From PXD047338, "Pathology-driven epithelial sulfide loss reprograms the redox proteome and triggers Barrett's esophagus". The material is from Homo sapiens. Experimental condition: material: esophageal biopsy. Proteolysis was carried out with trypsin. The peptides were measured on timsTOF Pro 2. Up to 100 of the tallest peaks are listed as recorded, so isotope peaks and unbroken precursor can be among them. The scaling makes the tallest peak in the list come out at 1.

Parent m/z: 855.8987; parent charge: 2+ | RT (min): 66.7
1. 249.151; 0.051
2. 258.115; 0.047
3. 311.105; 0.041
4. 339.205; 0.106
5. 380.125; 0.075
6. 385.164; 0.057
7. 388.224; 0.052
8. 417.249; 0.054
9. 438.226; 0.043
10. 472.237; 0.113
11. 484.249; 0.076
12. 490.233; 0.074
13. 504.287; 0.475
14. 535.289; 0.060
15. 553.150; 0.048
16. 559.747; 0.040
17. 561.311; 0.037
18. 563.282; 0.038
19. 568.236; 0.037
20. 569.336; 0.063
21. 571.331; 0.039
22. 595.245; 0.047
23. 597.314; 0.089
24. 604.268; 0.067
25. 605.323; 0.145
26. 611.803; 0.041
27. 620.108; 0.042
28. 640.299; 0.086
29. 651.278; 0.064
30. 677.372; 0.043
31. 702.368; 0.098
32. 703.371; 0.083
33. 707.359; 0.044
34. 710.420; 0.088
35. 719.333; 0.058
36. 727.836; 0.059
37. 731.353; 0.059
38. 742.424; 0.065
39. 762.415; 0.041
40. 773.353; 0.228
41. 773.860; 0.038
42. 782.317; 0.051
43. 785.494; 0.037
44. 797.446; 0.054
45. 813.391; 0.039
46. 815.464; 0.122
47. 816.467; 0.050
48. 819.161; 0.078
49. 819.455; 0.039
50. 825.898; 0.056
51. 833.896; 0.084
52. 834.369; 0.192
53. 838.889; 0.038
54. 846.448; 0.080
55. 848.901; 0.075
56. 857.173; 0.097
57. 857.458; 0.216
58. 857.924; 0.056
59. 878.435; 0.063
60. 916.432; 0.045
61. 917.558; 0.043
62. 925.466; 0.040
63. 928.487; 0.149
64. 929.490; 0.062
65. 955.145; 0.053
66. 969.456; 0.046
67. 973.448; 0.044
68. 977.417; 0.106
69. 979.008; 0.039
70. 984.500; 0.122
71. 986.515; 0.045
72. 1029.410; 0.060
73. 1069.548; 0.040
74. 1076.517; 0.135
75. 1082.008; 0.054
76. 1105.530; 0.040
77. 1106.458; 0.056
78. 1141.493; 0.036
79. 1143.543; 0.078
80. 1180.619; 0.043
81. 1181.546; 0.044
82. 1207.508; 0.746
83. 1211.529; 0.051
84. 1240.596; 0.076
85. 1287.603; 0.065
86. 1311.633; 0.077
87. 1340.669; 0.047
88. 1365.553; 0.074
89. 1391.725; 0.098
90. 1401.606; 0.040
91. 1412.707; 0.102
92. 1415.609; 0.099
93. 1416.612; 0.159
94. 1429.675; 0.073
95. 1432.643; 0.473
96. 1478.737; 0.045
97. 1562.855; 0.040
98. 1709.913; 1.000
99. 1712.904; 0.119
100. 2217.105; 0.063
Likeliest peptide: KIEEAM[Oxidation]DGSETPQLF (confidence 99%)
Mods: oxidation on M6; Elemental formula: C73H115N17O28S; Intensity explained: 31%; Protein match: Splicing factor 3B subunit 2 (SF3B2, Q13435); Protein positions: 770-784; Neutral mass: 1709.783 Da
Fragment annotation: 504.287 -> y4; 605.323 -> y5; 878.435 -> y8; 1211.529 -> y11; 977.417 -> b9; 1106.458 -> b10; 1207.508 -> b11; 604.268 -> b11²⁺; 1432.643 -> b13; 773.353 -> b14²⁺; 595.245 -> b11-H2O²⁺; 1415.609 -> b13-NH3; 339.205 -> PQL internal; 773.860 -> b14²⁺ iso1; 1416.612 -> b13-NH3 iso1